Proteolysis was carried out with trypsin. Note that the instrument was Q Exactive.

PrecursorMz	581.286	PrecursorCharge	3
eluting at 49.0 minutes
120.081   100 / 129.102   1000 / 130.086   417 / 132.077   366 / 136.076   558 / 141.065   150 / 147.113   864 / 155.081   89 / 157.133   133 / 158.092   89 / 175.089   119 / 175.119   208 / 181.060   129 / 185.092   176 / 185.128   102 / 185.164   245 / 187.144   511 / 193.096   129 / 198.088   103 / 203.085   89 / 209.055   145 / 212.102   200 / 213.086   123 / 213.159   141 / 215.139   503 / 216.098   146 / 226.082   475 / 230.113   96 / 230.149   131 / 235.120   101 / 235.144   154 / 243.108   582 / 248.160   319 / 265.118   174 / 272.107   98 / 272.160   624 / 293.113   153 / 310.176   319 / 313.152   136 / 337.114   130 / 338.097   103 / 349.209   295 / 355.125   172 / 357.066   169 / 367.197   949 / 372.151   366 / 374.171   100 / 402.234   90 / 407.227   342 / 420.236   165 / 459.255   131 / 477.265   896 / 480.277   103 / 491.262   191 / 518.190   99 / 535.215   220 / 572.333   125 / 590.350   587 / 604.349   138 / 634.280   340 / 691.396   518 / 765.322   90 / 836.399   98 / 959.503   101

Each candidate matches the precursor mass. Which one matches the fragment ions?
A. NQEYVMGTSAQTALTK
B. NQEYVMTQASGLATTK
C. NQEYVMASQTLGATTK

Option C: NQEYVMASQTLGATTK.

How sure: 0.99
Ion assignments: 147.113: y(1), 248.160: y(2), 349.209: y(3), 477.265: y(5), 590.350: y(6), 691.396: y(7), 243.108: b(2), 372.151: b(3), 535.215: b(4), 634.280: b(5), 765.322: b(6), 129.102: y(1)-H2O, 130.086: y(1)-NH3, 230.149: y(2)-H2O, 402.234: y(4)-H2O, 459.255: y(5)-H2O, 226.082: b(2)-NH3, 355.125: b(3)-NH3, 518.190: b(4)-NH3, 175.089: internal MA-CO, 187.144: internal TL-CO, 198.088: internal SQ-H2O, 203.085: internal MA, 212.102: internal QT-H2O, 215.139: internal TL, 216.098: internal SQ, 230.113: internal QT, 265.118: internal EY-CO, 272.160: internal TLG, 293.113: internal EY, 136.076: imm(Y)